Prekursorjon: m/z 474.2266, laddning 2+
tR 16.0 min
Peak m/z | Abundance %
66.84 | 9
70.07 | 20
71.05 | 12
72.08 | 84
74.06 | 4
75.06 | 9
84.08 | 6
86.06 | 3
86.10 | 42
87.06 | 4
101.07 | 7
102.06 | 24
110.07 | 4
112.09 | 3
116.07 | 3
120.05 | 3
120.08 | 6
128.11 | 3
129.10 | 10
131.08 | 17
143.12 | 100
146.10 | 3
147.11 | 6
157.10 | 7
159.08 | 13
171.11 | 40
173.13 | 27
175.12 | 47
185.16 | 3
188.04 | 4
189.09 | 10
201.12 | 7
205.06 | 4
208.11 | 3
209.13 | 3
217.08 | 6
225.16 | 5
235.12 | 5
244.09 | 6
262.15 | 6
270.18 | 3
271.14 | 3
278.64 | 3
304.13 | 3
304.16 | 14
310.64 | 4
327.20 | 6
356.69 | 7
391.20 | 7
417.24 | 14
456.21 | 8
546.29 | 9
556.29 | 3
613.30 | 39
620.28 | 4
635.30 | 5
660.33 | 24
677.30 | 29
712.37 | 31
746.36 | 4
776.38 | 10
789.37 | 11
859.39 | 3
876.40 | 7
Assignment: ASENELER, 0.99
Mods: none
Molecular formula: C37H62N12O17
Calculated mass: 946.4356 Da
Precursor mass error: +3.2 ppm
Bonds covered: 7 of 7
Source protein: Plectin (PLEC, A0A8I3N0L9)
Protein positions: 1980-1987
Observed mass: 946.439 Da
Peak annotations:
86.10	Imm-L/I
87.06	Imm-N
102.06	Imm-E
112.09	Imm-R-17
131.08	a2
159.08	b2
175.12	y1
304.16	y2
417.24	y3
546.29	y4
660.33	y5
789.37	y6
859.39	y7-17
876.40	y7

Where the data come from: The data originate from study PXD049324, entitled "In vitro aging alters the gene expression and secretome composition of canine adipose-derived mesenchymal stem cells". The biological source of the sample is Canis lupus familiaris. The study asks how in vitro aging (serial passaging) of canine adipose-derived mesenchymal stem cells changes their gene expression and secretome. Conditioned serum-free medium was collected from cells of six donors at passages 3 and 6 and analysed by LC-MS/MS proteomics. Sample conditions: strain: adipose-derived mesenchymal stem cells; material: secretome (conditioned culture medium); health: healthy donor; medium: serum-free DMEM low glucose, 48 h; extract: TCA/deoxycholate protein precipitation, trypsin digest. Protein digestion was performed with trypsin. Data acquired on Q Exactive Plus.